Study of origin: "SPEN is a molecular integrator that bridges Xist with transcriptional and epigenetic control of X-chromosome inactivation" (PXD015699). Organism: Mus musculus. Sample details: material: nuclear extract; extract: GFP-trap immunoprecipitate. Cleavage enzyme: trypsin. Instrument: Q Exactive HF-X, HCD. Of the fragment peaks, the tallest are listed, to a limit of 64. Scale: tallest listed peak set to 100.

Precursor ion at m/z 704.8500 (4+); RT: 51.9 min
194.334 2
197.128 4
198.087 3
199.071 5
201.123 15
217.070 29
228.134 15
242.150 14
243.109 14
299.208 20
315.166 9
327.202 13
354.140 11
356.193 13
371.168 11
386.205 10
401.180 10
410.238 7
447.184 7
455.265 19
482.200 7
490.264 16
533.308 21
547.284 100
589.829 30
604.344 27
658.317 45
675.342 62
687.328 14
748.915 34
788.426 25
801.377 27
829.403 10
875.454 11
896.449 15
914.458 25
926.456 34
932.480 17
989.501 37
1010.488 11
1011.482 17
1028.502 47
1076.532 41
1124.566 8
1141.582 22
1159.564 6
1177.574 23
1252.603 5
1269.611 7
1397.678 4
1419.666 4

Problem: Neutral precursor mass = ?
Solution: The neutral mass is 2815.371 Da, from (m/z − 1.00728) × 4.

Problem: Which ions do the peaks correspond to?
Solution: y4 (490.264), y5 +G (547.284), y6 +Q (675.342), y7 +L (788.426), y8 +S (875.454), y9 +G (932.480), y10 +G (989.501), y11 +S (1076.532), y12 +T (1177.574), y14 +NQ (1419.666), b4 (327.202), b5 +Q (455.265), b9 (801.377), b10 +L (914.458), b11 +N (1028.502), b12 +I (1141.582), y3-NH3 (386.205), y6-NH3 (658.317), y12-H2O (1159.564), y16-H2O++ (829.403), b10-H2O (896.449), b11-H2O (1010.488), b11-NH3 (1011.482), b12-NH3 (1124.566), b13-NH3 (1252.603), a4 (299.208), int. SL (201.123), int. LN (228.134), int. LQ (242.150), int. QN (243.109), int. SLN (315.166), int. NIQ (356.193), int. QQN (371.168), int. QGSQ (401.180)

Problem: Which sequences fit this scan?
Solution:
1. VGGLQGSDSLNIQQNQTSGGSLQGSQQK (confidence 99%)

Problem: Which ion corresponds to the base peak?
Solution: m/z 547.284 = y5; the last 5 residues (GSQQK), charge 1+.

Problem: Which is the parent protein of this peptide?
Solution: Transcription factor Sp1 (Sp1, O89090), residues 361 to 388.

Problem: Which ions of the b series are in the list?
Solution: b4, b5, b9, b10, b11 and b12.

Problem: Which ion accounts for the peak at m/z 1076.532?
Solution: The peak at m/z 1076.532 comes from y11, that is, the last 11 residues (SGGSLQGSQQK), charge 1+.